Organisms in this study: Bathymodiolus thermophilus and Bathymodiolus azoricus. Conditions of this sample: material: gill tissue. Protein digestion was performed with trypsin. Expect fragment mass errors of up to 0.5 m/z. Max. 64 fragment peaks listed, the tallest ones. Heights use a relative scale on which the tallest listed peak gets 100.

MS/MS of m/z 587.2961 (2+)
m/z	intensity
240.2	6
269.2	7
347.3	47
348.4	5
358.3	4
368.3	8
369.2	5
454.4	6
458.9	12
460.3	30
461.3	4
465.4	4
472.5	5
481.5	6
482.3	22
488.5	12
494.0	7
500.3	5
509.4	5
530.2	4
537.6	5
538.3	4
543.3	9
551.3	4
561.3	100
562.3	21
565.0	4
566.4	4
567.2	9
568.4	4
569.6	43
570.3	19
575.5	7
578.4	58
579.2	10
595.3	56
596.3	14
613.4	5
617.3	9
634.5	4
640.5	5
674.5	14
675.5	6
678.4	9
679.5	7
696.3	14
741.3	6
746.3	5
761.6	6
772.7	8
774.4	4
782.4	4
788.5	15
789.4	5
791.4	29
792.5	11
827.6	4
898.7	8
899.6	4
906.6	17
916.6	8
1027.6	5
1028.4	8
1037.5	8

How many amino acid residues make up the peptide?
Residues: 10.

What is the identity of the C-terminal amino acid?
R, arginine.

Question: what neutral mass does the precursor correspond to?
It is 1172.578 Da, since (m/z − 1.00728) × 2 gives that value.

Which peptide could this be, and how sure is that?
EQQNITLGDR (0.99)

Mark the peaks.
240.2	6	b2-H2O
269.2	7	?
347.3	47	y3
348.4	5	?
358.3	4	a3
368.3	8	b3-H2O
369.2	5	?
454.4	6	?
458.9	12	y8^2
460.3	30	y4
461.3	4	y4 iso1
465.4	4	?
472.5	5	?
481.5	6	?
482.3	22	b4-H2O
488.5	12	?
494.0	7	?
500.3	5	b4
509.4	5	?
530.2	4	?
537.6	5	?
538.3	4	?
543.3	9	y5-H2O
551.3	4	?
561.3	100	y5
562.3	21	y5 iso1
565.0	4	?
566.4	4	?
567.2	9	?
568.4	4	?
569.6	43	?
570.3	19	?
575.5	7	?
578.4	58	precursor-H2O^2
579.2	10	?
595.3	56	b5-H2O
596.3	14	b5-H2O iso1
613.4	5	b5
617.3	9	?
634.5	4	?
640.5	5	?
674.5	14	y6
675.5	6	y6 iso1
678.4	9	?
679.5	7	?
696.3	14	b6-H2O
741.3	6	?
746.3	5	?
761.6	6	?
772.7	8	?
774.4	4	?
782.4	4	?
788.5	15	y7
789.4	5	y7 iso1
791.4	29	?
792.5	11	?
827.6	4	b7
898.7	8	?
899.6	4	?
906.6	17	?
916.6	8	y8
1027.6	5	y9-NH3
1028.4	8	?
1037.5	8	?